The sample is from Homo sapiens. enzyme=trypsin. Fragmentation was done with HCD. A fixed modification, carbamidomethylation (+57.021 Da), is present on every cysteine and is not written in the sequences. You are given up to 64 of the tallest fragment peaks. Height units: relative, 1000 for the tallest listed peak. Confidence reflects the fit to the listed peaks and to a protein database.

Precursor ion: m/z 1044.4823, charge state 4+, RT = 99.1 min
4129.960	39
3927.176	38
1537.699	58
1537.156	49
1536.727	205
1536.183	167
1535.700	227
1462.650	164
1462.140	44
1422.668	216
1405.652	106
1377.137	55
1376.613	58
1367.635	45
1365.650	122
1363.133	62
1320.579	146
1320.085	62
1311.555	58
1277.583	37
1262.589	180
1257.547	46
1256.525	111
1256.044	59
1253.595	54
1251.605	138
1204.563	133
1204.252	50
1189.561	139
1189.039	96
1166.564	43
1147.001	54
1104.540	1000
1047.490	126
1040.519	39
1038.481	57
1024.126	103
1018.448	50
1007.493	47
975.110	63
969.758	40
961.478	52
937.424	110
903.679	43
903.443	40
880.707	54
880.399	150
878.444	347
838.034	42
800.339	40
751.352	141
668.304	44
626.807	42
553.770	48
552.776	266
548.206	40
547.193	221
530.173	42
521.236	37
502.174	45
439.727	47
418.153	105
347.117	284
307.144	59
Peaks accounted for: y2 307.144, b2 347.117, b3 418.153, y7^2 439.727, y4 521.236, b4 547.193, y9^2 552.776, y5 668.304, y7 878.444, b23^3 880.399, b26^3 975.110, y8 1007.493, b9 1018.448, b27^3 1024.126, y9 1104.540, b20-H2O^2 1147.001, y10 1251.605, b22^2 1256.044, b23-NH3^2 1311.555, b23^2 1320.085, b23^2+i 1320.579, y11 1365.650, b24-H2O^2 1367.635, b24^2 1376.613, y12-NH3 1405.652, y12 1422.668, b26^2 1462.140, b26^2+i 1462.650, b27^2 1535.700
Matches:
  WCAEPSSTVNTPHNREADEESLQLGNFPEPLFDVCK as its M+1 isotope	90%
Elemental formula: C180H269N49O62S2; Cleavages seen: 15 of 35; From protein: Zinc finger and BTB domain-containing protein 1 (ZBTB1, Q9Y2K1); Location: 159-194; Organism: Homo sapiens; Residues the ladder does not order: W1-C2, P5-V9, N10-L22, P30-L31, D33-V34, C35-K36